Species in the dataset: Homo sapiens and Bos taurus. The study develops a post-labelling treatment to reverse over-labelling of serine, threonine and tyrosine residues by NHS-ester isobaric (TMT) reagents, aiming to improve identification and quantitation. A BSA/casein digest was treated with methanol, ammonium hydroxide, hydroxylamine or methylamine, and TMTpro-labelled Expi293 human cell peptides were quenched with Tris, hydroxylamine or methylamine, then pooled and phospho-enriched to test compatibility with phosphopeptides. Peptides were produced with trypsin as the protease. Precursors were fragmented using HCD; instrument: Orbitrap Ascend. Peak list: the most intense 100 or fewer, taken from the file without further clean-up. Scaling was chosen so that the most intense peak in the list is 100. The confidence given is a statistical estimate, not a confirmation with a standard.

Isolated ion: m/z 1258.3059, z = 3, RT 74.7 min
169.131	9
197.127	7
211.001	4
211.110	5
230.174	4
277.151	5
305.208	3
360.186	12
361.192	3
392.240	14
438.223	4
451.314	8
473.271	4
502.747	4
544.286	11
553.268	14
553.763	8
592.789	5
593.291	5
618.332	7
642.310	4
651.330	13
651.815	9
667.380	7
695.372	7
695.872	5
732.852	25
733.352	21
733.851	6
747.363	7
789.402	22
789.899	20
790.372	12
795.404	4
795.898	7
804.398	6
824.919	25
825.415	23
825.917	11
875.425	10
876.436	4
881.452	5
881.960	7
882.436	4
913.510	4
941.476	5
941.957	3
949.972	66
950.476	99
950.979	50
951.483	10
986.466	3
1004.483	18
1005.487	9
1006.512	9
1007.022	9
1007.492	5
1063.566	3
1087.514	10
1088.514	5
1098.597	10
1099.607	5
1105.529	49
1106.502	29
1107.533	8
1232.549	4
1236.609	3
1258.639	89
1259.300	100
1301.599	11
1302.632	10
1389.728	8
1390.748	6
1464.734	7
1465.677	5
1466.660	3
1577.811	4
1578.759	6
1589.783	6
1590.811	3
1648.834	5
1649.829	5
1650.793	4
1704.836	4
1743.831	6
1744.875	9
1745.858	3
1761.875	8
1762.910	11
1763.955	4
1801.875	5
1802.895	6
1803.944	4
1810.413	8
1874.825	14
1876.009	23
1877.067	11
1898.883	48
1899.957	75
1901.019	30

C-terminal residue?
K = lysine.

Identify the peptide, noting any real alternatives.
(+304.21)-SPEEGAETPVYLALLPPDAEGPHGQFVSEK(+304.21), probability 0.99

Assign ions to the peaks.
  950.476 y15²⁺ M+1
  949.972 y15²⁺
  950.979 y15²⁺ M+2
  1105.529 b8
  1004.483 b7
  392.240 b1
  360.186 int PVY
  875.425 b6
  1087.514 b8-H2O
  951.483 y15²⁺ M+3
  1098.597 y7
  1006.512 y16²⁺
  1005.487 b7 M+1
  1007.022 y16²⁺ M+1
  451.314 y1
  1389.728 y10
  1761.875 b14
  618.332 b3
  667.380 y3
  695.372 y10²⁺
  747.363 b4
  795.898 y12²⁺ M+1
  1464.734 b11
  1589.783 y12
  804.398 b5
  1649.829 b13 M+1
  1099.607 y7 M+1
  1088.514 b8-H2O M+1
  695.872 y10²⁺ M+1
  1801.875 y14
  1648.834 b13
  941.476 y15-NH3²⁺
  876.436 b6 M+1
  913.510 y5
  795.404 y12²⁺
  1577.811 b12
  1704.836 y13
  473.271 int PVYL
  361.192 int PVY M+1
  986.466 b7-H2O

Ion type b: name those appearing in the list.
b1, b3, b4, b5, b6, b7, b8, b11, b12, b13 and b14.